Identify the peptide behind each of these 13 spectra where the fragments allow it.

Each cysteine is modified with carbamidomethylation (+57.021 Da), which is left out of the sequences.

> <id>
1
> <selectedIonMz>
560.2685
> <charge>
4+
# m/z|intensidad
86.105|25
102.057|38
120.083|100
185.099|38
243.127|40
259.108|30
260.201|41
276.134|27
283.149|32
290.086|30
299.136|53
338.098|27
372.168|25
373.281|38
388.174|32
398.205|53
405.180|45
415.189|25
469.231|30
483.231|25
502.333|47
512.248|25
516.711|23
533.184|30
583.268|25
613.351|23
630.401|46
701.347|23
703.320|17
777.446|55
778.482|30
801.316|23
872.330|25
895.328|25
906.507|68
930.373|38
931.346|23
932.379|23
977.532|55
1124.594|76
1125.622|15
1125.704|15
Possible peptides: {"[+42.0106]-AAPSGGVNCEEFAEFQELLK": "strong"}
Mass error: +6.2 ppm
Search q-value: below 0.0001
Annotation: immonium E (102.057), immonium F (120.083), y2 (260.201), PSGG internal (299.136), y3 (373.281), PSGGV internal (398.205), EFQ internal (405.180), y4 (502.333), PSGGVN internal (512.248), y5-17 (613.351), y6 (777.446), y7 (906.507), y8 (977.532), y9 (1124.594)

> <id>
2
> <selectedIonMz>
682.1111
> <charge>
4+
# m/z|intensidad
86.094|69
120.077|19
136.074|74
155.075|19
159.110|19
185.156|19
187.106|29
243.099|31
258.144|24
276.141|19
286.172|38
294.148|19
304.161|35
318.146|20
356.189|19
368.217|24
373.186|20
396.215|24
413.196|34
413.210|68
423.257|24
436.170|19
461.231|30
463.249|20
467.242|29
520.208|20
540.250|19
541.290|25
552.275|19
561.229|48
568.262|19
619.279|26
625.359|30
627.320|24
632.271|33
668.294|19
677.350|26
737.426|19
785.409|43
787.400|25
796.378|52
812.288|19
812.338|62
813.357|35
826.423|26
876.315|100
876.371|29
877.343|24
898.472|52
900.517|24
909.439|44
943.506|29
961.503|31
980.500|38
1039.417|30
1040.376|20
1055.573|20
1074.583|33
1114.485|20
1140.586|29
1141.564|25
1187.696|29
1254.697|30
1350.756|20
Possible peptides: {"QVEHPLLSGLLYPGLQALDEEYLK": "strong"}
Mass error: -8.1 ppm
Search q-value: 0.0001
Annotation: immonium L/I (86.094), immonium Y (136.074), LSG internal (258.144), y3 (423.257), y6 (796.378), y14^2 (826.423), y7 (909.439), b9-18 (943.506), b9 (961.503), y8 (980.500), b10 (1074.583), b11 (1187.696), b12 (1350.756)

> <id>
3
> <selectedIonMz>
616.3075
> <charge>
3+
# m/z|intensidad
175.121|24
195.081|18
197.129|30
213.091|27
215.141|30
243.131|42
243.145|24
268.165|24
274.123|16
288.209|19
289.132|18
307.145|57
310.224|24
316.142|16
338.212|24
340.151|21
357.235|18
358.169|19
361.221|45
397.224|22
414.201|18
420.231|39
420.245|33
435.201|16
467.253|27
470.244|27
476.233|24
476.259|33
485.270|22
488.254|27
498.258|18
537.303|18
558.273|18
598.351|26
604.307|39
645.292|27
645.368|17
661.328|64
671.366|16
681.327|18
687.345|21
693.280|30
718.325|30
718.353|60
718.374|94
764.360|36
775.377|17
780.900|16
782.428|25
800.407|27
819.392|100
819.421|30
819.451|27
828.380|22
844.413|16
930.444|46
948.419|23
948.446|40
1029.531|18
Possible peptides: {"ELLELDSVETGGQDSVR": "very strong"}
Mass error: +2.7 ppm
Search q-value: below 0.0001
Annotation: y1 (175.121), a2 (215.141), b2 (243.131), b3-18 (338.212), y3 (361.221), b4-18 (467.253), b4 (485.270), b5 (598.351), y5 (604.307), y6 (661.328), y7 (718.353), b7 (800.407), y8 (819.392), y9-18 (930.444), y9 (948.446)

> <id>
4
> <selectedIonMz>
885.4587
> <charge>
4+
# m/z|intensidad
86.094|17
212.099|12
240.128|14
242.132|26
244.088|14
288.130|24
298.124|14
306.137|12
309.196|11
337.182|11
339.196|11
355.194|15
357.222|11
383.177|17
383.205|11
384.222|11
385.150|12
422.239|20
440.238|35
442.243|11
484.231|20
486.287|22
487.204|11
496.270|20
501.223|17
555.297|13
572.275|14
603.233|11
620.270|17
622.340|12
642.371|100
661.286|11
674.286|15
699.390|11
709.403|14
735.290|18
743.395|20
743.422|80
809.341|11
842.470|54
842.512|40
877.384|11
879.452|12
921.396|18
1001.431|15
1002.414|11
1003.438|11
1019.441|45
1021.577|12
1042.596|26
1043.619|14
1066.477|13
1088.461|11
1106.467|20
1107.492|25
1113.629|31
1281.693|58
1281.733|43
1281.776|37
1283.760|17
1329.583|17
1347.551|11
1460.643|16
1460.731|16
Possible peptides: {"ASFANEDGQVSPGSLLLAGAIAGMPAASLVTPADVIK": "strong"}
Mass error: -9.4 ppm
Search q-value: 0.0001
Annotation: immonium L/I (86.094), b3-18 (288.130), b3 (306.137), PGSL internal (355.194), PADVI internal (496.270), b6-17 (603.233), b6 (620.270), y6 (642.371), b7 (735.290), y7 (743.422), y8 (842.512), b10-18 (1001.431), b10-17 (1002.414), b10 (1019.441), y10 (1042.596), b11-18 (1088.461), b11 (1106.467), y11 (1113.629), y13 (1281.733), b14-18 (1329.583), b14 (1347.551), b15 (1460.643)

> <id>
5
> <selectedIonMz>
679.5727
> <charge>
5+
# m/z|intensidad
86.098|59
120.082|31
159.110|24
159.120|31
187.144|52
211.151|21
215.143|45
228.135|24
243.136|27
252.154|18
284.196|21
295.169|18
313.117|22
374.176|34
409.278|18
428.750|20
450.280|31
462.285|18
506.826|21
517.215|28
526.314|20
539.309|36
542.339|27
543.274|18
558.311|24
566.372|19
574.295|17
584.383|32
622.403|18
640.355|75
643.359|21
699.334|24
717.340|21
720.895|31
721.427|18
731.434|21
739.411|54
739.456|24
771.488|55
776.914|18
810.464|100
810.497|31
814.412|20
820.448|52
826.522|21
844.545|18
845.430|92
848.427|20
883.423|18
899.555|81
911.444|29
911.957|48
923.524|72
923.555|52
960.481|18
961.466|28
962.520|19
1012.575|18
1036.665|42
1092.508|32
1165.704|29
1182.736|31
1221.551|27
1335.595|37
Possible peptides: {"SVFKPIVQIAVIENSESLDCQLLAVTHAGVR": "strong"}
Mass error: +4.3 ppm
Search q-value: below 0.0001
Annotation: immonium L/I (86.098), immonium F (120.082), AGV internal (228.135), b8^2 (450.280), y9^2 (462.285), b9^2 (506.826), LDCQ internal (517.215), y5 (539.309), b10^2 (542.339), y6 (640.355), y7-18 (721.427), y7 (739.411), b7 (771.488), y14^2 (776.914), y8 (810.464), y15^2 (820.448), b8 (899.555), y9 (923.555), b11-17 (1165.704), b11 (1182.736)

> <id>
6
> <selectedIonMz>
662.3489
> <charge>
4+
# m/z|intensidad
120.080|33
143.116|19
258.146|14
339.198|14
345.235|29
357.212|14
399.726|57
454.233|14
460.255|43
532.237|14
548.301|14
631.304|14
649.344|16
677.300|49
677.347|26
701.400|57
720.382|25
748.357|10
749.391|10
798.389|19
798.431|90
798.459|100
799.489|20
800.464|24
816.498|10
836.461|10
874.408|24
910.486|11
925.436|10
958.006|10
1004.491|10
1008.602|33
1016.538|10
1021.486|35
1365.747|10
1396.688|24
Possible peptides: {"VASVYEAPGFFLDLEPIPGALDAVR": "strong"}
Mass error: -2.9 ppm
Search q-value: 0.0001
Annotation: immonium F (120.080), a2 (143.116), b3 (258.146), b4-18 (339.198), b4 (357.212), y8^2 (399.726), PGALD internal (454.233), y4 (460.255), b6-18 (631.304), y7 (701.400), y8 (798.459), y10 (1008.602), b10 (1021.486), y13 (1365.747), b13 (1396.688)

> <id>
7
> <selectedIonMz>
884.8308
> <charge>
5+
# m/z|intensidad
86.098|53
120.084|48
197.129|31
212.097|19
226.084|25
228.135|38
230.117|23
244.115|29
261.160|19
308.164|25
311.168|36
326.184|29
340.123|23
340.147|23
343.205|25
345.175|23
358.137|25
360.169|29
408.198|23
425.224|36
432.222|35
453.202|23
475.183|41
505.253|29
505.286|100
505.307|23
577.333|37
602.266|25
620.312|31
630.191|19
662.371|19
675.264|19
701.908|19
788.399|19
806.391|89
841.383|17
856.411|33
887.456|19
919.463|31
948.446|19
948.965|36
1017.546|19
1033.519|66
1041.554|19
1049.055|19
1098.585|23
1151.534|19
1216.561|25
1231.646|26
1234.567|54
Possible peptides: {"ENNIEQIYPVNAISFHNIHNTFATGGSDGFVNIWDPFNK": "weak"}
Annotation: immonium L/I (86.098), immonium F (120.084), b2-18 (226.084), ATG internal (230.117), y2 (261.160), b3-18 (340.123), b3 (358.137), b4-18 (453.202), y4 (505.286), y5 (620.312), y6 (806.391), y7 (919.463), y8 (1033.519)

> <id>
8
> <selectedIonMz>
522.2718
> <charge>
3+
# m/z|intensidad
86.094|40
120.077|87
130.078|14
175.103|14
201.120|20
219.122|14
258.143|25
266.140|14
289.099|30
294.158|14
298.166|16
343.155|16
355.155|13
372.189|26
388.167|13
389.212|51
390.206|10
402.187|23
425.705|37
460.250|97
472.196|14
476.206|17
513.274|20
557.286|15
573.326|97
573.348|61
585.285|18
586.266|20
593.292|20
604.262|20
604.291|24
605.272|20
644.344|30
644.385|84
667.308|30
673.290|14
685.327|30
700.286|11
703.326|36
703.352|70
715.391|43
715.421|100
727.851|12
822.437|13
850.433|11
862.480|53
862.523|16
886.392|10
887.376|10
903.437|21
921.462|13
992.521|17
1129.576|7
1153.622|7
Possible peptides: {"TTICQVFAALANQK": "strong"}
Mass error: -9.2 ppm
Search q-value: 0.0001
Annotation: immonium L/I (86.094), y2-17 (258.143), CQ internal (289.099), y3-17 (372.189), CQV internal (388.167), y3 (389.212), ICQ internal (402.187), y4 (460.250), y5 (573.326), b5-18 (586.266), b5 (604.291), y6 (644.385), b6-18 (685.327), b6 (703.352), y7 (715.421), b7 (850.433), y8 (862.480), b8-18 (903.437), b8 (921.462)

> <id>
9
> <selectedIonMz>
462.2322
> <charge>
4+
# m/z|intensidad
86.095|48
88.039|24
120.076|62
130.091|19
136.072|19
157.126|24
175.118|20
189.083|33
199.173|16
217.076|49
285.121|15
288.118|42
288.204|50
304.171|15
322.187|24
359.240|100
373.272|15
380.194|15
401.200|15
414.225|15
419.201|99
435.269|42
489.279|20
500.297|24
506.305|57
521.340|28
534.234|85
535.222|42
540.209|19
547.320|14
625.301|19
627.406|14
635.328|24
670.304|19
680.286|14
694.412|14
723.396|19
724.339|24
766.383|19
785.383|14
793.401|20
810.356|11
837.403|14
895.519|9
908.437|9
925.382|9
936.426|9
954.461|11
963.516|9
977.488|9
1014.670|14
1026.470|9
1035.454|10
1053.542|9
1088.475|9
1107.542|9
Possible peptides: {"SEAIIEHLCASEFALR": "strong"}
Mass error: -5.1 ppm
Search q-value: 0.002
Annotation: immonium L/I (86.095), y1 (175.118), a2 (189.083), b3 (288.118), y2 (288.204), y3 (359.240), IEH internal (380.194), b4 (401.200), y4-17 (489.279), y4 (506.305), y8-17 (936.426)

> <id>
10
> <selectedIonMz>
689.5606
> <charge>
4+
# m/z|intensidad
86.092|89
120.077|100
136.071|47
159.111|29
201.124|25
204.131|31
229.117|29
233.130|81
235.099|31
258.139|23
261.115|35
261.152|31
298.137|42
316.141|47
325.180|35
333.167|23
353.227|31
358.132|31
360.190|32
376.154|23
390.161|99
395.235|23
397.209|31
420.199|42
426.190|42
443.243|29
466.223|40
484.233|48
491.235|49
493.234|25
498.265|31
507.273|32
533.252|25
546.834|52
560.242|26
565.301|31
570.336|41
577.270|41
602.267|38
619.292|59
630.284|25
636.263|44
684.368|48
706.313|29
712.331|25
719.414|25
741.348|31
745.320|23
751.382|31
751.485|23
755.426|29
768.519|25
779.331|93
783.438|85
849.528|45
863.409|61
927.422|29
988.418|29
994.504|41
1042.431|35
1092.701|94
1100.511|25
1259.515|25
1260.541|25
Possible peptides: {"LDSVESVLPYEYTAFDFCQASEGK": "weak"}
Annotation: immonium F (120.077), immonium Y (136.071), a2 (201.124), y2 (204.131), b2 (229.117), b3-18 (298.137), b3 (316.141), y3 (333.167), y7^2 (390.161), b4-18 (397.209), y4 (420.199), y5 (491.235), y6-17 (602.267), y6 (619.292), y11^2 (630.284), b7-18 (712.331), y7 (779.331), y11 (1259.515)

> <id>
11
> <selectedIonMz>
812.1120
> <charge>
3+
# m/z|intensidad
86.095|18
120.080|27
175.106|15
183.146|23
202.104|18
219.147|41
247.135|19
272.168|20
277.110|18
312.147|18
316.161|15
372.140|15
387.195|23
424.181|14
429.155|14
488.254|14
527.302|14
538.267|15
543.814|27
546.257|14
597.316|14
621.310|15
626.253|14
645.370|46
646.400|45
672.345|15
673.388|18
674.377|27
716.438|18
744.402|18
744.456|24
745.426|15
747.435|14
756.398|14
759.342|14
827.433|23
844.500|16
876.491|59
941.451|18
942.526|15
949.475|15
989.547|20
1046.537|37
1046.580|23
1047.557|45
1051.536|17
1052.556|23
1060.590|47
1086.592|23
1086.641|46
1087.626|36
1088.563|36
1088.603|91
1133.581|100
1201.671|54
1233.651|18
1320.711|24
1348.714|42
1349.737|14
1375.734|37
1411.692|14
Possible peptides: {"VRELFVQSEIFPLETPAFAIK": "strong"}
Mass error: -6.8 ppm
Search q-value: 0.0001
Annotation: immonium L/I (86.095), b2-17^2 (120.080), y10^2 (543.814), b5 (645.370), y6 (646.400), y7 (747.435), y8 (876.491), y9 (989.547), b18^2 (1052.556), b9 (1088.563), b10 (1201.671), b11 (1348.714)

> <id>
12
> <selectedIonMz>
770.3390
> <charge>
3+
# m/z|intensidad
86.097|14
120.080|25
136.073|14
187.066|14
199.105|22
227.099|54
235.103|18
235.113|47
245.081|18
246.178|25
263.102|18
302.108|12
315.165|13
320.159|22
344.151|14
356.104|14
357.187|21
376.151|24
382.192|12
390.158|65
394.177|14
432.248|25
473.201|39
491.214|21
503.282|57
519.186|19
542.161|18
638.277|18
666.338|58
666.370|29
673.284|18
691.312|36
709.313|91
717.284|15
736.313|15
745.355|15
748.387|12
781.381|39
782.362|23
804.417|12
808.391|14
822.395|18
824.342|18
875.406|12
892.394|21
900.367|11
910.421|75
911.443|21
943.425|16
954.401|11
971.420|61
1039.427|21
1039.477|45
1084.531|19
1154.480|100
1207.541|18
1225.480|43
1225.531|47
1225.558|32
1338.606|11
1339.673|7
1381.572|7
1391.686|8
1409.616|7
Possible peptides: {"DFPEYTFAIADEEDYAGEVK": "very strong"}
Mass error: -4.7 ppm
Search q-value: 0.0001
Annotation: immonium L/I (86.097), immonium F (120.080), y2 (246.178), b2 (263.102), TFA internal (320.159), y7-18^2 (382.192), y4 (432.248), PEYT internal (491.214), y5 (503.282), PEYTF internal (638.277), y6 (666.338), y7 (781.381), y8-18 (892.394), b7 (900.367), y8 (910.421), a8 (943.425), b8 (971.420), y9 (1039.477), y10 (1154.480), y11 (1225.531), y12 (1338.606), b12-18 (1381.572), y13 (1409.616)

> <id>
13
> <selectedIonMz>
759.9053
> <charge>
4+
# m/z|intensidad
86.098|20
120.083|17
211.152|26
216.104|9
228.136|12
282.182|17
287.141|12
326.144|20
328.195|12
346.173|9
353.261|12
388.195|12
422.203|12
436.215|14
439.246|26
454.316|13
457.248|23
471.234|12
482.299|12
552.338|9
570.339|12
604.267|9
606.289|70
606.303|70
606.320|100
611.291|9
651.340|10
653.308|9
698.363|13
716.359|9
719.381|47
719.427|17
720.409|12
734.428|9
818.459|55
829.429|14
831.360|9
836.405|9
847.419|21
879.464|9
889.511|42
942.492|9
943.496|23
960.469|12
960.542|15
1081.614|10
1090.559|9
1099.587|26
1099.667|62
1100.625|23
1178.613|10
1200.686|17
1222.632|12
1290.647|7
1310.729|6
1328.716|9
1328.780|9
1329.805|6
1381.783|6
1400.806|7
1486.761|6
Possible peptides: {"NQTLLYNLFDISQSAQTPIAVIGLTCR": "strong"}
Mass error: +5.6 ppm
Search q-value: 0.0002
Annotation: immonium L/I (86.098), immonium F (120.083), PIA internal (282.182), b3-18 (326.144), b4 (457.248), y5 (606.303), b6-17 (716.359), y6 (719.381), y7 (818.459), b7-18 (829.429), b7 (847.419), b8-18 (942.492), b8-17 (943.496), y10-18 (1081.614), b9-17 (1090.559), y11 (1200.686), b10 (1222.632), y12-18 (1310.729), y12 (1328.716), y13-18 (1381.783)

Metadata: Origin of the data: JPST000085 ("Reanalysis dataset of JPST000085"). Organism of origin: Homo sapiens. For digestion, trypsin was used. These spectra were measured on TripleTOF 5600.